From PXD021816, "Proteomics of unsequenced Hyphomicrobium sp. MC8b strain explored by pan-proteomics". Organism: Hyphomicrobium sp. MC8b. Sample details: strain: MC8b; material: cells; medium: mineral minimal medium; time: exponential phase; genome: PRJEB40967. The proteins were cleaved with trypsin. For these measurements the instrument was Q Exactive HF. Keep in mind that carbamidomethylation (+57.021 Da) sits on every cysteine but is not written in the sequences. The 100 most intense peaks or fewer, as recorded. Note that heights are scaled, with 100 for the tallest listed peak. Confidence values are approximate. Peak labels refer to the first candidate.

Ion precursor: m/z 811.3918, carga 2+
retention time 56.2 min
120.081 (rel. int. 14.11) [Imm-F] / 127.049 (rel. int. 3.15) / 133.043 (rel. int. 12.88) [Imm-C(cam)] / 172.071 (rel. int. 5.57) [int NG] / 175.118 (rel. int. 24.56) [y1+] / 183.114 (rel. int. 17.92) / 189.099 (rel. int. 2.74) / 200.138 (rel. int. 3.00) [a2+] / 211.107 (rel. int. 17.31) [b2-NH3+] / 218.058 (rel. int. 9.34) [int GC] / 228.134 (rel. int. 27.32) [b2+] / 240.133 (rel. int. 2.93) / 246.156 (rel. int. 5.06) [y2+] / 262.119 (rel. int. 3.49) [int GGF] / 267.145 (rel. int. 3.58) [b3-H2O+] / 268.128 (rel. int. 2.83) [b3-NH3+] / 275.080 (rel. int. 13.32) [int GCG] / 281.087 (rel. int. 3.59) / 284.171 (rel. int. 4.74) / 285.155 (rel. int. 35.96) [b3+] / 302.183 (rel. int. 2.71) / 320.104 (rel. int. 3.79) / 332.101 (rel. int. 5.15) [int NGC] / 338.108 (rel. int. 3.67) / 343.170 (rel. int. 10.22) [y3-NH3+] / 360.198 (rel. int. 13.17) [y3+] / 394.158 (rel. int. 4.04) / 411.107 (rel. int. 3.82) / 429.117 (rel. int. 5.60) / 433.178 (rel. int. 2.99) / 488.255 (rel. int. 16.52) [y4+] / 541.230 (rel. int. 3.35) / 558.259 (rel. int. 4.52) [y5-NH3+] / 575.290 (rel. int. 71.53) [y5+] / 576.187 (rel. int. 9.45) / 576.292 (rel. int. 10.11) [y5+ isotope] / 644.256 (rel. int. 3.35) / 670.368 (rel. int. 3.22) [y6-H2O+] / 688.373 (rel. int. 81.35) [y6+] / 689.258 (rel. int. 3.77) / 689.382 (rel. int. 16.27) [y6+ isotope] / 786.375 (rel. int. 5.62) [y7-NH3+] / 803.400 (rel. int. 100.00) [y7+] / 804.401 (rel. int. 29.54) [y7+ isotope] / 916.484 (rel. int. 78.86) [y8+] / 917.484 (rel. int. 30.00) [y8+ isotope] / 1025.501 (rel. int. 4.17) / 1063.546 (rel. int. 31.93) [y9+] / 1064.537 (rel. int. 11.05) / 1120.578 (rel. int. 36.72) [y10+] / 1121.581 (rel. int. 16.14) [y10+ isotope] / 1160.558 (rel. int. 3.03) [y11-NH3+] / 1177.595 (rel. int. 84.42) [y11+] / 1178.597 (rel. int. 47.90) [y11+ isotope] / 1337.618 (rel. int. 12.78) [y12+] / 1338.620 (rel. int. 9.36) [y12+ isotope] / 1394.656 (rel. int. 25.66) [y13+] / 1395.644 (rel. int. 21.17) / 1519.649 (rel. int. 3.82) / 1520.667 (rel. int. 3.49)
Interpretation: LNGCGGFIDISQNAR, 99%
Mods: only the fixed ones | Elemental formula: C67H108N22O23S | Theoretical neutral mass: 1620.7678 Da | Precursor error: +0.7 ppm | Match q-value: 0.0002 | Observed mass: 1620.769 Da